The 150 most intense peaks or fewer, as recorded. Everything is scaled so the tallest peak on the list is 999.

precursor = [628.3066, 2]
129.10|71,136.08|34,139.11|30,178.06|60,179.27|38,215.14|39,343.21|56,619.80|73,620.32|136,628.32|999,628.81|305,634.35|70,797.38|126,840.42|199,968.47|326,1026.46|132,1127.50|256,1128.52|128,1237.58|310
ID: KTNDYYQPAR, 0.90
Modified residues: none
Precursor error: -0.5 ppm
Backbone bonds with an ion: 4 of 9
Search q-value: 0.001
Protein's organism: Drosophila melanogaster
Observed mass: 1254.599 Da
Residues whose order the peaks leave open: N3-D4, Y5-Q7, P8-R10
Interpreted peaks:
Y immonium	136.08
y3	343.21
p-NH3^2	619.80
y6	797.38
y8	1026.46
y9	1127.50

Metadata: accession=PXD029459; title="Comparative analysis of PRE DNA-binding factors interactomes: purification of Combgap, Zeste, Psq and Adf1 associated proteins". The biological material was derived from Drosophila melanogaster. The sample: strain: S2 cells; material: nuclear extract; extract: immunoprecipitation eluate. The proteins had been digested by trypsin. The instrument used was Orbitrap Fusion Lumos.